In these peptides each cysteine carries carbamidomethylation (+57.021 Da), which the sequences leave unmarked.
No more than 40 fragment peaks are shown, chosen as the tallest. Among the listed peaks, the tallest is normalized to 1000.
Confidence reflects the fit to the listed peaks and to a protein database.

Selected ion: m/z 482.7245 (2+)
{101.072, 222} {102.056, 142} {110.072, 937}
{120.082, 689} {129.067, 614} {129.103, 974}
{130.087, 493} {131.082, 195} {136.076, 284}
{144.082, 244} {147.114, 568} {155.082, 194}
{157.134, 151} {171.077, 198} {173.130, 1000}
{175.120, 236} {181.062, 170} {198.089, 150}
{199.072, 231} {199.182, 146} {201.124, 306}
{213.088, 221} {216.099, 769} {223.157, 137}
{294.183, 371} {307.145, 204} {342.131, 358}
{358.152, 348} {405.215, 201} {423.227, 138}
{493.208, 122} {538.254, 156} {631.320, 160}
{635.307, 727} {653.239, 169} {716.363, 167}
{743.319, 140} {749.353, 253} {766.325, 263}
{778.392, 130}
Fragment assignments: y1 +K (147.114), y2 +F (294.183), y3 +E (423.227), y4 +D (538.254), y5 +P (635.307), y6 +N (749.353), b2 +TN (216.099), y1-H2O (129.103), y1-NH3 (130.087), y3-H2O (405.215), b2-H2O (198.089), b2-NH3 (199.072), int. PDE (342.131), imm E (102.056), imm F (120.082)
Potential peptides:
1. TNNPDEFK (confidence 99%)
Mods: none | Formula: C41H61N11O16 | Bond coverage: 6 of 7 | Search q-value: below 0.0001 | Taxon: Candida albicans | Residues the ladder does not order: T1-N2

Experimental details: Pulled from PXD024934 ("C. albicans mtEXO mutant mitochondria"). Species sampled: Candida albicans. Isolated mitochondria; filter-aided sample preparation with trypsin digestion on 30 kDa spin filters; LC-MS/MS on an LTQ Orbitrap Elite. Sample details: material: isolated mitochondria; extract: FASP trypsin digest. Protease for the digest: trypsin. For these measurements the instrument was LTQ Orbitrap Elite and fragmentation was done by HCD.